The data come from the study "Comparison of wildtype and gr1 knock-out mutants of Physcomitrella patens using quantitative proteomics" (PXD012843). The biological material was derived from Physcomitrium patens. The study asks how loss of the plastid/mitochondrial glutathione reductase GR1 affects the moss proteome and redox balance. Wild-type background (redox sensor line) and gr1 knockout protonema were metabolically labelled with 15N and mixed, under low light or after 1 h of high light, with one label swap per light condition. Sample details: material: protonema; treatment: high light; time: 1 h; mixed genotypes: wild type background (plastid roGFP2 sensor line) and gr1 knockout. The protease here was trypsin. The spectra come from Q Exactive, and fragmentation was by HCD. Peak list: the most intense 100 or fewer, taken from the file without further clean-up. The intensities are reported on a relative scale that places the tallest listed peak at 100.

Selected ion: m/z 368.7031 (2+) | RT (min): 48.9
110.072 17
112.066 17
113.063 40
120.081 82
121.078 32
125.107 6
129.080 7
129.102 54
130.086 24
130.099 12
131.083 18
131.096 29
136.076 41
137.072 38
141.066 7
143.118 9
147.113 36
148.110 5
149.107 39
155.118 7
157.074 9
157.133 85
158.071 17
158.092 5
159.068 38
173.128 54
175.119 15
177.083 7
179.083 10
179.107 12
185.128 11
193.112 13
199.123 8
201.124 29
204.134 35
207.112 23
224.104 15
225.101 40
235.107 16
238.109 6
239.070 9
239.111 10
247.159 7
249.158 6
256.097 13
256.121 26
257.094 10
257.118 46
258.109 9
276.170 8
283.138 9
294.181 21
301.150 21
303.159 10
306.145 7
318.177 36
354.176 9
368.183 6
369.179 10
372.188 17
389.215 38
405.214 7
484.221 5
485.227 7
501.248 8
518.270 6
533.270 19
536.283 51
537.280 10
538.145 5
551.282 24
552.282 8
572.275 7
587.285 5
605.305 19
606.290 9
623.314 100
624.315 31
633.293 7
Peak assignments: 147.11 (y1) | 204.13 (y2) | 318.18 (y3) | 389.22 (y4) | 536.28 (y5) | 623.31 (y6) | 201.12 (b2) | 533.27 (b5) | 129.10 (y1-H2O) | 130.09 (y1-NH3) | 301.15 (y3-NH3) | 372.19 (y4-NH3) | 605.31 (y6-H2O) | 606.29 (y6-NH3) | 303.16 (y6-H2O 2+) | 173.13 (a2) | 306.15 (internal-SFA) | 120.08 (imm. F) | 624.32 (y6 13C)
Likeliest peptide: ISFANGK (prob. 99%)
Mods: none
Formula: C33H53N9O10
Calculated monoisotopic mass: 735.3915 Da
Backbone bonds with an ion: 6 of 6
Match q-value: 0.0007
Source protein: Plastocyanin-like domain-containing protein (LOC112273318, A0A2K1IW34)
Residues: 59-65
Species: Physcomitrium patens
Observed mass: 735.392 Da
Order taken from the database: none